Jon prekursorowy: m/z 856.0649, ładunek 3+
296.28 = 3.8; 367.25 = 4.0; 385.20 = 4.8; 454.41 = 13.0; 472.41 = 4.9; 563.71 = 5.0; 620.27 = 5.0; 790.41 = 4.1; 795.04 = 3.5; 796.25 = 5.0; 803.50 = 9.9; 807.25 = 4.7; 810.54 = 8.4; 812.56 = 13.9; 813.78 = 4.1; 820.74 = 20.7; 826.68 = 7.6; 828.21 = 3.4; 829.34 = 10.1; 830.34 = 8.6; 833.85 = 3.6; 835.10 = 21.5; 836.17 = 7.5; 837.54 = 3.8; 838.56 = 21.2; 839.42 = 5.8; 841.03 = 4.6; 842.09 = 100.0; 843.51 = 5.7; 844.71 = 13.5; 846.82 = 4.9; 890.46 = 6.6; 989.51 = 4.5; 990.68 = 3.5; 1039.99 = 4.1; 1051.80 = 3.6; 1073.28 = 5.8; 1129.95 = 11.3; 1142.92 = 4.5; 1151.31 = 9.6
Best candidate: HQGVM(ox)VGMGQK(carb)DSYVGDEAQSKR
How sure: long shot
Not ruled out: HQGVMVGM(ox)GQK(carb)DSYVGDEAQSKR, long shot; (carb)-HQGVMVGM(ox)GQKDSYVGDEAQSKR, long shot
Same sequence; the site is what is uncertain.
Measured neutral mass: 2565.173 Da
Labelled peaks (best match):
890.46	y_8+
620.27	y_11++
1073.28	y_19++
1151.31	y_21++
810.54	y_22+++
838.56	b_8-H2O+ or b_15++

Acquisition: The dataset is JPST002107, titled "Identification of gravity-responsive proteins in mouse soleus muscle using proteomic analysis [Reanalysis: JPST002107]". The biological material was derived from Mus musculus. The sample: strain: C57BL/6J; material: soleus muscle; treatment: hindlimb unloading. Cleavage enzyme: trypsin. Data acquired on LTQ Orbitrap Elite. The fragment scans are low resolution (about ±0.5 m/z).